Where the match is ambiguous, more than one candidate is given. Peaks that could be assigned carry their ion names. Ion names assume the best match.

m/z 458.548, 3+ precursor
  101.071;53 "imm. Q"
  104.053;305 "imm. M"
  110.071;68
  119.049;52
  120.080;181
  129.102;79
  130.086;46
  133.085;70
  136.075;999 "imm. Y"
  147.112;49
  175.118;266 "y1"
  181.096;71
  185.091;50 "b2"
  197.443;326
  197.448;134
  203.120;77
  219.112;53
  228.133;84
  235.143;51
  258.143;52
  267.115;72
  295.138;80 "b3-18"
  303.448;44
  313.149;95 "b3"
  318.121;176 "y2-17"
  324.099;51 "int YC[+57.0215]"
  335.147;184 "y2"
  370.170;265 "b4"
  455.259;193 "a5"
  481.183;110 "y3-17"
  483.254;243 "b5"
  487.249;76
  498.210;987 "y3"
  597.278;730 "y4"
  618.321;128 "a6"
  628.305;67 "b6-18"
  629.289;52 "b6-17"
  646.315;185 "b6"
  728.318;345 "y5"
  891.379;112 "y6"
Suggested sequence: PSQGIYMVYC[+57.0215]R
Posterior probability: 0.99
Mods: carbamidomethylation on C10
Chemical formula: C60H92N16O17S2
Theoretical neutral mass: 1372.6268 Da
Matched intensity: 78%
Protein match: PHD finger protein 6 (PHF6, Q8IWS0)
Protein positions: 119-129
Observed mass: 1372.622 Da
Order not fixed by the main ion series: P1-S2

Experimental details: Sample from Homo sapiens. Conditions of this sample: strain: HEK293; material: cells; method: SILAC labelling; fraction: 08. The digesting enzyme was trypsin. Note that fragmentation was by HCD.